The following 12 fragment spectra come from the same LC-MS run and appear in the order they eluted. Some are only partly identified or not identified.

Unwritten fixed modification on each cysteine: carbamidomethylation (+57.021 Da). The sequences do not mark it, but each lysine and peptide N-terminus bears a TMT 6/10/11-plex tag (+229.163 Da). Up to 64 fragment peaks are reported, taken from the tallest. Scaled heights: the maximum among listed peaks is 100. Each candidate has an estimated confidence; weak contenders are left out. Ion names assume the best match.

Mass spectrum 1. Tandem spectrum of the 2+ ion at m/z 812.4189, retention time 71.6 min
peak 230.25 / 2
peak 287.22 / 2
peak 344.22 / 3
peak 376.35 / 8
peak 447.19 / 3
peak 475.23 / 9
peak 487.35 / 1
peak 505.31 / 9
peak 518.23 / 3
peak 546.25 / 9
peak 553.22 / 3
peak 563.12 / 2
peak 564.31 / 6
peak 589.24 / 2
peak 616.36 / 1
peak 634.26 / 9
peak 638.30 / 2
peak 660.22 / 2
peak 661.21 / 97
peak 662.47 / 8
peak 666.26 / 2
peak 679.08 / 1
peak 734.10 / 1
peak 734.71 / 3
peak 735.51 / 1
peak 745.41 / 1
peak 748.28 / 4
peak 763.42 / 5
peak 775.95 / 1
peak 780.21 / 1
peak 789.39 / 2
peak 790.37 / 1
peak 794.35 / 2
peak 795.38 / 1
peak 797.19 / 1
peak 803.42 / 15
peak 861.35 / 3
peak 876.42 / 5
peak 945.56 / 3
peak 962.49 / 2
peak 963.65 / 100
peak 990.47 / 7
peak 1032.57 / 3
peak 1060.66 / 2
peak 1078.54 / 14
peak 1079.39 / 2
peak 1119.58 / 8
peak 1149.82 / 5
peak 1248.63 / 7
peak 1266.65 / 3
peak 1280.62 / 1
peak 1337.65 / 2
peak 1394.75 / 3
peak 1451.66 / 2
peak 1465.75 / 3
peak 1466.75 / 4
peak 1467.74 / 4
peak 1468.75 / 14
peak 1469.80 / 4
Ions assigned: 376.35: y1 | 505.31: y2 | 634.26: y3 | 763.42: y4 | 876.42: y5 | 963.65: y6 | 1078.54: y7 | 344.22: b2 | 475.23: b3 | 546.25: b4 | 661.21: b5 | 748.28: b6 | 861.35: b7 | 990.47: b8 | 1119.58: b9 | 1248.63: b10 | 945.56: y6-H2O | 447.19: a3 | 518.23: a4 | 803.42: precursor-H2O^2 | 1079.39: y7 iso1
ID: GGMAN[Deamidated]SIEEEK (secure, 99%)
Calculated mass: 1622.8227 Da; Explained intensity: 76%; Backbone bonds with an ion: 9 of 10

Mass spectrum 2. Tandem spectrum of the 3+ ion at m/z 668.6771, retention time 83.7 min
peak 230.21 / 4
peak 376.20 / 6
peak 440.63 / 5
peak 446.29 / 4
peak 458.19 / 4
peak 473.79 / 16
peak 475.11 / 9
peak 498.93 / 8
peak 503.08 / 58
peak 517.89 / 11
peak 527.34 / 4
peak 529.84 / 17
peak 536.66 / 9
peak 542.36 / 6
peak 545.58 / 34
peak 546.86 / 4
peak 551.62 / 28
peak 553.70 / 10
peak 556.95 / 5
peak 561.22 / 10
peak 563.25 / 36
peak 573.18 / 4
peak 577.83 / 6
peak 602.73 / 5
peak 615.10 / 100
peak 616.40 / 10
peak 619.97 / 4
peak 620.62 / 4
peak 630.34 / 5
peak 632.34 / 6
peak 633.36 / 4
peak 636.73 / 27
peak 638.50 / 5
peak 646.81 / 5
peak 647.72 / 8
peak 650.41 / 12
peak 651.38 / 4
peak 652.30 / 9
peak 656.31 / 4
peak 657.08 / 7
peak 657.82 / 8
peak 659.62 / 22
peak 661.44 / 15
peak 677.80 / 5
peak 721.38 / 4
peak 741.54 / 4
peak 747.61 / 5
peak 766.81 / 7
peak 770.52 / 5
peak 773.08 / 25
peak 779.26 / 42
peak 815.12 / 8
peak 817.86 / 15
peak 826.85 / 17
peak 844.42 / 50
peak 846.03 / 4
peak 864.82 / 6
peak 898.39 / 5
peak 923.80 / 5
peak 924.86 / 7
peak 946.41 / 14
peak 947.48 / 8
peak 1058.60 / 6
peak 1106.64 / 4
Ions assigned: 446.29: y4 | 650.41: y6 | 721.38: y7 | 946.41: y9 | 473.79: y9^2 | 1106.64: y10 | 553.70: y10^2 | 661.44: y12^2 | 770.52: b6 | 898.39: b7 | 1058.60: b8 | 529.84: b8^2 | 677.80: b11^2 | 632.34: y6-H2O | 652.30: y12-H2O^2 | 651.38: y6 iso1 | 947.48: y9 iso1
ID: VAGPQ[Deamidated]SQCPQAGFAVTR (uncertain, 45%); VAGPQSQ[Deamidated]CPQAGFAVTR (outside chance, 5%)

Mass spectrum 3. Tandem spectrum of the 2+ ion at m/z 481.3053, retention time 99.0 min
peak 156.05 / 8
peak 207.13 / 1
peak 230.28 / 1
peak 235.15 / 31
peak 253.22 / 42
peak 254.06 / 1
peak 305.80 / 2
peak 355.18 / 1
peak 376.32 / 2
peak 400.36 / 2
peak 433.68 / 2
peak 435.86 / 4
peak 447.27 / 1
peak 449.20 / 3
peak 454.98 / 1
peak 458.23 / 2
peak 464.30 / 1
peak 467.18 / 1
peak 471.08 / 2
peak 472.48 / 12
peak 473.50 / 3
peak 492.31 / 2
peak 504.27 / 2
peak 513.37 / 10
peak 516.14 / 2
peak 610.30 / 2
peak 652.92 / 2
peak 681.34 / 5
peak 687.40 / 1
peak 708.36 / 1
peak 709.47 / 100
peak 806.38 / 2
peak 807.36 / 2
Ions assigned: 156.05: y1 | 253.22: y2 | 449.20: y4 | 513.37: b3 | 709.47: b5 | 806.38: b6 | 235.15: y2-H2O | 681.34: a5 | 472.48: precursor-H2O^2 | 807.36: b6 iso1
ID: LGLPVPH (uncertain, 50%); IGLPVPH (uncertain, 50%)

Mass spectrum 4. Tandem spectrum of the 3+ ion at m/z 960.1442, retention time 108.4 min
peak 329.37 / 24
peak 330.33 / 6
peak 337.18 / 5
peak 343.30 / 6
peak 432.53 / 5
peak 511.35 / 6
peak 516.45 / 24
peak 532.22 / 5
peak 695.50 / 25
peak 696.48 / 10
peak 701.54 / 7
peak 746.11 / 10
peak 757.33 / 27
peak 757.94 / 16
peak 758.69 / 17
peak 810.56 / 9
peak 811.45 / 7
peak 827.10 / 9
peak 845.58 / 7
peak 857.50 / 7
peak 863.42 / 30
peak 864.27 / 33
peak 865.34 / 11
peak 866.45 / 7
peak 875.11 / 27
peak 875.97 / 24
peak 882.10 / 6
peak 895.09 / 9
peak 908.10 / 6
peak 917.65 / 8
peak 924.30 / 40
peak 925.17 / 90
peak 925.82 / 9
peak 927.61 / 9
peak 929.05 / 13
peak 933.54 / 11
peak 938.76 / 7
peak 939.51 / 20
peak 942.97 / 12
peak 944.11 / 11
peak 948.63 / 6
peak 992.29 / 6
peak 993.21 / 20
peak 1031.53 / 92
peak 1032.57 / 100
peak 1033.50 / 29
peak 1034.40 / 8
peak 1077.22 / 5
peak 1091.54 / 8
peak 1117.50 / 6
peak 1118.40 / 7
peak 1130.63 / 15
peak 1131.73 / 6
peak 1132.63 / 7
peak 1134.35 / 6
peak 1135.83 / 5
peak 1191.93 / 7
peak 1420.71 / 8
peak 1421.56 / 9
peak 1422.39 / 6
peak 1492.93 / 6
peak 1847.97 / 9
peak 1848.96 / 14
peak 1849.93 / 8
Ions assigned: 343.30: y3 | 511.35: y5 | 695.50: y7 | 863.42: y9 | 432.53: y9^2 | 1031.53: y11 | 516.45: y11^2 | 1130.63: y12 | 882.10: y18^2 | 329.37: b1 | 757.33: b5 | 746.11: b12^2 | 810.56: b13^2 | 875.11: b14^2 | 1847.97: b15 | 924.30: b15^2 | 845.58: y9-H2O | 696.48: y7 iso1 | 1131.73: y12 iso1
ID: VPTTEPMMTSDAEEVPAPAPSPAPAR (probable, 90%)
Calculated mass: 2877.4091 Da; Explained intensity: 37%; Backbone bonds with an ion: 11 of 25

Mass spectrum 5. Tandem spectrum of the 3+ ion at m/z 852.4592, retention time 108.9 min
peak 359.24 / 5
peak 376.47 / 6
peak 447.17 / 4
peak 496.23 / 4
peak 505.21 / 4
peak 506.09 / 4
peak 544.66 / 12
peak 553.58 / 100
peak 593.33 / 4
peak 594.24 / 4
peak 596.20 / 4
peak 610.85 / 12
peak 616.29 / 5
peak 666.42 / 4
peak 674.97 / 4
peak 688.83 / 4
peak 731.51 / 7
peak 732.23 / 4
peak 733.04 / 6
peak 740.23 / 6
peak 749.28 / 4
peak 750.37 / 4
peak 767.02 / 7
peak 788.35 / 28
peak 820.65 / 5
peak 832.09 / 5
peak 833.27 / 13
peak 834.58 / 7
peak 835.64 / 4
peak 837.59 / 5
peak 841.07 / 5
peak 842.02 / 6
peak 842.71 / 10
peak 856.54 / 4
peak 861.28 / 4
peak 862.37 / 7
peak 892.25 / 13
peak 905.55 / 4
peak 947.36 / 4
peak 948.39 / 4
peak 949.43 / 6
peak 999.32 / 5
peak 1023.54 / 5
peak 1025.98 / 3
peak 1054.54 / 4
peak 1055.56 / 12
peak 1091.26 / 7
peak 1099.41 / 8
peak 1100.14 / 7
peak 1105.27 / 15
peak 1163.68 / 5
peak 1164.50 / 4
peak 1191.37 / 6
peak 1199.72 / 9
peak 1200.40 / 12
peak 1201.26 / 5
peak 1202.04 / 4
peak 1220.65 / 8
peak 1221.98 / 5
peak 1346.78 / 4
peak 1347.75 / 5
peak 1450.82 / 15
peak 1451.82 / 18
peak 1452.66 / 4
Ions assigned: 376.47: y1 | 505.21: y2 | 553.58: y5^2 | 1220.65: y6 | 610.85: y6^2 | 731.51: y8^2 | 767.02: y9^2 | 1099.41: y15^2 | 593.33: b3 | 1023.54: b7 | 1450.82: b11 | 616.29: y3-H2O
ID: EFSFDPAALQN[Deamidated]NKEEK (probable, 85%); EFSFDPAALQNN[Deamidated]KEEK (outside chance, 10%)
Calculated mass: 2554.3524 Da; Explained intensity: 35%; Backbone bonds with an ion: 8 of 15

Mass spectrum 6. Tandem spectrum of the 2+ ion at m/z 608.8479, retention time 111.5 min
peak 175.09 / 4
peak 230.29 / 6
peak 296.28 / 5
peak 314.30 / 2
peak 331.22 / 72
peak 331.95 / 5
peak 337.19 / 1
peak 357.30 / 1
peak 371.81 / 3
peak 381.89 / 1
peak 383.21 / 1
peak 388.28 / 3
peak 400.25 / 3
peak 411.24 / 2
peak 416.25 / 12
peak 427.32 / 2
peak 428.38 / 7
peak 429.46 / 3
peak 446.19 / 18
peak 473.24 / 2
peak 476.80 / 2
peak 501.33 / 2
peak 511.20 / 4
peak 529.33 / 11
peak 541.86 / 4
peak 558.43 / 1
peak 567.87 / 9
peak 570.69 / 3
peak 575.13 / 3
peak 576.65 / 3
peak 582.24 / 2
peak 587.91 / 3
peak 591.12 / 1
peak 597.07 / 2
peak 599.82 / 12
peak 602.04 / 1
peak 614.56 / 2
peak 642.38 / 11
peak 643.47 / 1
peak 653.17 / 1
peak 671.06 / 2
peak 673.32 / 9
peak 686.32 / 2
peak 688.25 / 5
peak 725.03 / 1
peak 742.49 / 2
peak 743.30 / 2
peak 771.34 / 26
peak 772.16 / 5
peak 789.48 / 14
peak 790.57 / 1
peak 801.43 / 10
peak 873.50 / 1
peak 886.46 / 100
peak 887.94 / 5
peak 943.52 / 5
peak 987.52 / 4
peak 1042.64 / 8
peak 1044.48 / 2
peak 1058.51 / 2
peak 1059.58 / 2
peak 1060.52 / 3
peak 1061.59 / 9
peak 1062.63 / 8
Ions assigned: 175.09: y1 | 331.22: y3 | 446.19: y4 | 575.13: y5 | 688.25: y6 | 801.43: y7 | 416.25: b1 | 529.33: b2 | 642.38: b3 | 771.34: b4 | 886.46: b5 | 943.52: b6 | 1042.64: b7 | 511.20: b2-H2O | 388.28: a1 | 599.82: precursor-H2O^2 | 643.47: b3 iso1 | 772.16: b4 iso1
ID: WLLEN[Deamidated]GVR (secure, 99%)
Calculated mass: 1215.6815 Da; Explained intensity: 67%; Backbone bonds with an ion: 7 of 7

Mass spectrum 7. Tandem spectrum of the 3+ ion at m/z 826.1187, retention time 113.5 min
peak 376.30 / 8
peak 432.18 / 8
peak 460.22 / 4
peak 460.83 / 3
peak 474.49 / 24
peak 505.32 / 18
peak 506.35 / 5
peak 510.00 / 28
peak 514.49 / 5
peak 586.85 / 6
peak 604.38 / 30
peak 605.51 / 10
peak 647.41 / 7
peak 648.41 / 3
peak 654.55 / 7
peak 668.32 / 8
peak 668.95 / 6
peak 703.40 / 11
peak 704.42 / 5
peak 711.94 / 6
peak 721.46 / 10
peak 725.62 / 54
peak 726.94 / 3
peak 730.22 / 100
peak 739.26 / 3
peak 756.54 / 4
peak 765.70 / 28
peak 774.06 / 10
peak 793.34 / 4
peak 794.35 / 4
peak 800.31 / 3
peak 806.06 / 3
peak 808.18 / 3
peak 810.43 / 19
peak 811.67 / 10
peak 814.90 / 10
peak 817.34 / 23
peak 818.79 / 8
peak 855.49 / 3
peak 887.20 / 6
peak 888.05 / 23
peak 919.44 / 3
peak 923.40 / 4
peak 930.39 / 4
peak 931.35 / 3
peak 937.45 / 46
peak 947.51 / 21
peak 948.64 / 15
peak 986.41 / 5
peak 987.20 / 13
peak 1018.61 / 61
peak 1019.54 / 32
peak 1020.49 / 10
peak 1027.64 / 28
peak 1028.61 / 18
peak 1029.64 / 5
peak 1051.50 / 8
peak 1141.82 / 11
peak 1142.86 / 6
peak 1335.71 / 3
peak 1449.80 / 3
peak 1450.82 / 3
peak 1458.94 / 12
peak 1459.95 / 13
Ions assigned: 376.30: y1 | 505.32: y2 | 604.38: y3 | 703.40: y4 | 1027.64: y7 | 514.49: y7^2 | 1141.82: y8 | 1458.94: y11 | 730.22: y11^2 | 765.70: y12^2 | 647.41: b4 | 810.43: b5 | 947.51: b6 | 474.49: b6^2 | 1018.61: b7 | 510.00: b7^2 | 586.85: b9^2 | 1335.71: b10 | 668.32: b10^2 | 1449.80: b11 | 725.62: b11^2 | 774.06: b12^2 | 937.45: b15^2 | 793.34: b5-NH3 | 506.35: y2 iso1 | 605.51: y3 iso1 | 648.41: b4 iso1 | 704.42: y4 iso1 | 948.64: b6 iso1 | 1019.54: b7 iso1 | 1028.61: y7 iso1 | 1142.86: y8 iso1 | 1450.82: b11 iso1 | 1459.95: y11 iso1
ID: FGVNYHAPGYNPLNVVQ[Deamidated]K (secure, 99%)
Calculated mass: 2475.3316 Da; Explained intensity: 76%; Backbone bonds with an ion: 12 of 17

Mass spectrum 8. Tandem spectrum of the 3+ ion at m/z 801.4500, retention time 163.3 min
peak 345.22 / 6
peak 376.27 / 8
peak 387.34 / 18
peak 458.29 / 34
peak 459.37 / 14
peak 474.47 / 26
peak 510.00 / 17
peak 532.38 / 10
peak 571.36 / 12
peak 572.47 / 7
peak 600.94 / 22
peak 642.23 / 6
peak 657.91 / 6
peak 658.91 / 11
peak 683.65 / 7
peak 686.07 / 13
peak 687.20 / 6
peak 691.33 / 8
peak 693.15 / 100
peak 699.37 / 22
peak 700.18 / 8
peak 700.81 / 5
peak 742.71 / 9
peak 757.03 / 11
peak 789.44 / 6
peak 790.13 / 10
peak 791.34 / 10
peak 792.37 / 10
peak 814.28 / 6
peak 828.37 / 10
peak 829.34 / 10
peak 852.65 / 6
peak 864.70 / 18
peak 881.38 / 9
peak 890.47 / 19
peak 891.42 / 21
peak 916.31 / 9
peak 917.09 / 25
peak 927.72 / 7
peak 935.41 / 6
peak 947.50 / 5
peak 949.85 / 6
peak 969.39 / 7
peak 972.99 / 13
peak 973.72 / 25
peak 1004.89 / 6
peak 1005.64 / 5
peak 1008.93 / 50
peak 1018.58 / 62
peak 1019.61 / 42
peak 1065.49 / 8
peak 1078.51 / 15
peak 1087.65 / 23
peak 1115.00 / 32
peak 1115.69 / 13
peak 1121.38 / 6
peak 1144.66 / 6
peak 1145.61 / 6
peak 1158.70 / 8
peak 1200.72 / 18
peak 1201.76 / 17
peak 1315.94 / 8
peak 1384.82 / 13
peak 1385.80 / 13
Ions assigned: 387.34: y3 | 458.29: y4 | 571.36: y5 | 699.37: y7 | 828.37: y8 | 927.72: y9 | 1087.65: y10 | 1158.70: y11 | 1384.82: y13 | 693.15: y13^2 | 757.03: y15^2 | 890.47: b6 | 947.50: b7 | 474.47: b7^2 | 1018.58: b8 | 510.00: b8^2 | 1115.69: b9 | 1315.94: b11 | 852.65: b14^2 | 881.38: b15^2 | 916.31: b16^2 | 972.99: b17^2 | 1008.93: b18^2 | 1115.00: b20^2 | 459.37: y4 iso1 | 700.18: y7 iso1 | 1019.61: b8 iso1 | 1385.80: y13 iso1
ID: TVLTFVGAPEACVQ[Deamidated]GALALVR (secure, 98%)
Calculated mass: 2401.3242 Da; Explained intensity: 62%; Backbone bonds with an ion: 14 of 20

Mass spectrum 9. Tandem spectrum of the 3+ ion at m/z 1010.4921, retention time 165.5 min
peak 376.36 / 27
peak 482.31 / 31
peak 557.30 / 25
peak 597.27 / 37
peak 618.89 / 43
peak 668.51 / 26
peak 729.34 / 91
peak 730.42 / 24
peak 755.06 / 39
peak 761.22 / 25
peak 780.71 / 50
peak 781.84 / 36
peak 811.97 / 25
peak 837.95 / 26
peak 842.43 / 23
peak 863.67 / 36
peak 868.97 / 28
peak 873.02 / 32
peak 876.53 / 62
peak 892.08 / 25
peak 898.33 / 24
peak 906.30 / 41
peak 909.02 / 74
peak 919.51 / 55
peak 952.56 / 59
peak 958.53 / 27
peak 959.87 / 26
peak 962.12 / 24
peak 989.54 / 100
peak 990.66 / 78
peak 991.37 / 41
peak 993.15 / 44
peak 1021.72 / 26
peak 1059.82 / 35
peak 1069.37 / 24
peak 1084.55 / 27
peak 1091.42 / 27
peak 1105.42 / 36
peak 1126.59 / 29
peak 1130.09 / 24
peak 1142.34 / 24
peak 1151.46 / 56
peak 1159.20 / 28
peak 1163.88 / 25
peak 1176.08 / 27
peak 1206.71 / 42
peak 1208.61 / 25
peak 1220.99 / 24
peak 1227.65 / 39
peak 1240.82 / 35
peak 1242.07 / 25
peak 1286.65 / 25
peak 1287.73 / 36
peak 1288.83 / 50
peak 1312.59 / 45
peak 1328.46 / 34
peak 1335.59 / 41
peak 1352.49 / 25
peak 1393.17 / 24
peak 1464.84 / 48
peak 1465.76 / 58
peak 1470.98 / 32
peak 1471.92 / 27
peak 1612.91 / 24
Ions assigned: 729.34: y6 | 876.53: y7 | 989.54: y8 | 1286.65: y11 | 780.71: y14^2 | 959.87: y18^2 | 1312.59: b8 | 1151.46: b18^2 | 1612.91: y15-H2O | 1084.55: a6 | 730.42: y6 iso1 | 990.66: y8 iso1
ID: YPWCEM[Oxidation]AESATN[Deamidated]GPTVLFLQELAR (uncertain, 55%)

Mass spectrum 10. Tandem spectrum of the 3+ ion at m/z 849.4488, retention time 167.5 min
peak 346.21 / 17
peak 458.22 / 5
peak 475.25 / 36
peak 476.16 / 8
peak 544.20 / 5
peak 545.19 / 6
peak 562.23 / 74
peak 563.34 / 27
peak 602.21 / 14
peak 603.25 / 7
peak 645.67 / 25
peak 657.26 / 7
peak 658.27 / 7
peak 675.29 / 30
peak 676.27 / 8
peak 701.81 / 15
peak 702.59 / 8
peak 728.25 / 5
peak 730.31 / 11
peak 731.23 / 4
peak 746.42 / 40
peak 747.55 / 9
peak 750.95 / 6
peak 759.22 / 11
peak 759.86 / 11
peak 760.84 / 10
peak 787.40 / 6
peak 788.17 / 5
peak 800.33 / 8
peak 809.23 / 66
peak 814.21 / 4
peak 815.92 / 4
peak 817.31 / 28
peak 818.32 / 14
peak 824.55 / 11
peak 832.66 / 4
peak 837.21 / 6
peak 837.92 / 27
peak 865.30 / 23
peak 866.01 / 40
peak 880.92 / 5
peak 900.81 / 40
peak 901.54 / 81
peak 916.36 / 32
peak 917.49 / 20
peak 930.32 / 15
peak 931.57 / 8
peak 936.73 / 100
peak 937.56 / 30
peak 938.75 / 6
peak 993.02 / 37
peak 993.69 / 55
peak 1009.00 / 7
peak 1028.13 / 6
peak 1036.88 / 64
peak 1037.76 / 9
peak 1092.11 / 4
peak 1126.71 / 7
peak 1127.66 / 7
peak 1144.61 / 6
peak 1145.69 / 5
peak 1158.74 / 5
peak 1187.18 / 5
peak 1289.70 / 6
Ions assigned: 346.21: y3 | 475.25: y4 | 562.23: y5 | 675.29: y6 | 746.42: y7 | 817.31: y8 | 930.32: y9 | 1144.61: y11 | 815.92: y15^2 | 730.31: b5 | 787.40: b6 | 916.36: b7 | 1289.70: b10 | 759.86: b12^2 | 809.23: b13^2 | 865.30: b14^2 | 900.81: b15^2 | 936.73: b16^2 | 993.02: b17^2 | 1036.88: b18^2 | 458.22: y4-NH3 | 545.19: y5-NH3 | 657.26: y6-H2O | 658.27: y6-NH3 | 728.25: y7-H2O | 1092.11: b19-H2O^2 | 701.81: b11^2 or y13-H2O^2 | 476.16: y4 iso1 | 563.34: y5 iso1 | 676.27: y6 iso1 | 731.23: b5 iso1 | 747.55: y7 iso1 | 818.32: y8 iso1 | 917.49: b7 iso1
ID: EQGSVGEPLYLDVLAALSQ[Deamidated]NGR (favoured, 65%); EQGSVGEPLYLDVLAALSQN[Deamidated]GR (outside chance, 35%)

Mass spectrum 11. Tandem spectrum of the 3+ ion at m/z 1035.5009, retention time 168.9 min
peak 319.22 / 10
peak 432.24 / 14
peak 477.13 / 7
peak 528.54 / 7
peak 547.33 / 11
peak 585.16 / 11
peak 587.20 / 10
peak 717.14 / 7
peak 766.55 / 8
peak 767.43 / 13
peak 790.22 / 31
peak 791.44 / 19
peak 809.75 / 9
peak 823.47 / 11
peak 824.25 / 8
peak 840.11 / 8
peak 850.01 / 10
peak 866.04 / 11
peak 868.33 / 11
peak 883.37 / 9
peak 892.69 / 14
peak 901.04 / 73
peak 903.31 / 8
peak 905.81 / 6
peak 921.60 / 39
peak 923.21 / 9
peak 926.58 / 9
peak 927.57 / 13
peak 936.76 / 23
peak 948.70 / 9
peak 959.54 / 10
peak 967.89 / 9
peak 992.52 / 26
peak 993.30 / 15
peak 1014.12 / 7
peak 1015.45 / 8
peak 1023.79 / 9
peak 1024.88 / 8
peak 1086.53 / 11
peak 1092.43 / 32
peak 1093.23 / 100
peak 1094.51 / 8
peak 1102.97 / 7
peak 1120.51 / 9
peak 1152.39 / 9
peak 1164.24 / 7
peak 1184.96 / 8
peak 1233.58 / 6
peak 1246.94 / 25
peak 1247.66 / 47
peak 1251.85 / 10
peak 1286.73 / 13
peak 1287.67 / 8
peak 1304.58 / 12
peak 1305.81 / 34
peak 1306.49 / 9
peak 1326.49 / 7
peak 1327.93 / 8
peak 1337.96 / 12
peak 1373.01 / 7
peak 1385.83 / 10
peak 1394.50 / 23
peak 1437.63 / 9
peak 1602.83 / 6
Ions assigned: 319.22: y3 | 432.24: y4 | 547.33: y5 | 790.22: y8 | 921.60: y9 | 992.52: y10 | 1120.51: y11 | 1233.58: y12 | 1304.58: y13 | 959.54: y19^2 | 868.33: b6 | 1015.45: b7 | 1086.53: b8 | 1286.73: b10 | 901.04: b15^2 | 936.76: b16^2 | 1092.43: b19^2 | 1437.63: b26^2 | 903.31: y9-H2O | 927.57: b16-H2O^2 | 477.13: a3 | 1287.67: b10 iso1
ID: GFAYAEFATVEDAQAALQAMN[Deamidated]GADISGR (probable, 90%)
Calculated mass: 3103.4760 Da; Explained intensity: 40%; Backbone bonds with an ion: 15 of 27

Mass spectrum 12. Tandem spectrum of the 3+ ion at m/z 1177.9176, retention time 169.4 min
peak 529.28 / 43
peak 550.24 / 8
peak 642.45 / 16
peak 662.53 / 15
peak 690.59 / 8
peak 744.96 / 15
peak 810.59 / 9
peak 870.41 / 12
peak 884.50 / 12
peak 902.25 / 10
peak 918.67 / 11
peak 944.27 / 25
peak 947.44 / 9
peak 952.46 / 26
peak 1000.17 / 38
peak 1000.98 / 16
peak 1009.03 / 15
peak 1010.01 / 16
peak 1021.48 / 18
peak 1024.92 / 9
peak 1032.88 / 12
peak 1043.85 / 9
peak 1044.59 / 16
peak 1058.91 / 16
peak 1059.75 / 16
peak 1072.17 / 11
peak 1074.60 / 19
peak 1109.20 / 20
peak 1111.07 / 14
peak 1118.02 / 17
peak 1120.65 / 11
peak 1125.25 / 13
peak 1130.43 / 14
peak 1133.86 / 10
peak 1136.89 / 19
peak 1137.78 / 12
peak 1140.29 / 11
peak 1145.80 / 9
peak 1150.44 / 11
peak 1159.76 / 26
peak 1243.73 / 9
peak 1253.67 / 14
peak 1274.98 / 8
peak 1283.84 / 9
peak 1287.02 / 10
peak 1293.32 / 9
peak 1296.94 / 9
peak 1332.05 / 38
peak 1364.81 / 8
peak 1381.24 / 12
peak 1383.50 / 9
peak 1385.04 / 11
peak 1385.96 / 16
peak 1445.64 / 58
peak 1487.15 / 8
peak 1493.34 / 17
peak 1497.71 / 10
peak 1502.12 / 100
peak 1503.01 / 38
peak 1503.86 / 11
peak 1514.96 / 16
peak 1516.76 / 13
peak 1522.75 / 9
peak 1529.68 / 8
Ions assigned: 529.28: y4 | 642.45: y5 | 1296.94: y12 | 1514.96: y14 | 1529.68: y27^2 | 902.25: b13^2 | 1009.03: b15^2 | 1074.60: b16^2 | 1118.02: b17^2 | 1253.67: b20^2 | 1381.24: b23^2 | 1445.64: b24^2 | 1502.12: b25^2 | 1000.17: b15-H2O^2 | 1109.20: b17-H2O^2 | 952.46: b14^2 or b7-H2O | 1332.05: y23^2 or b22^2
ID: FPGHSNTPEQYWETLMSGVDGVVQIPAWR with an M+1 precursor (probable, 85%)
Calculated mass: 3529.7292 Da; Explained intensity: 43%; Backbone bonds with an ion: 9 of 28

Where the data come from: Derived from Paratrimastix pyriformis. Conditions of this sample: material: cells; tmt channels: differential centrifugation subcellular fractions (LOPIT). Proteolysis: trypsin. For these measurements the instrument was Orbitrap Fusion and fragmentation was done by CID. Fragment tolerance: 0.5 m/z.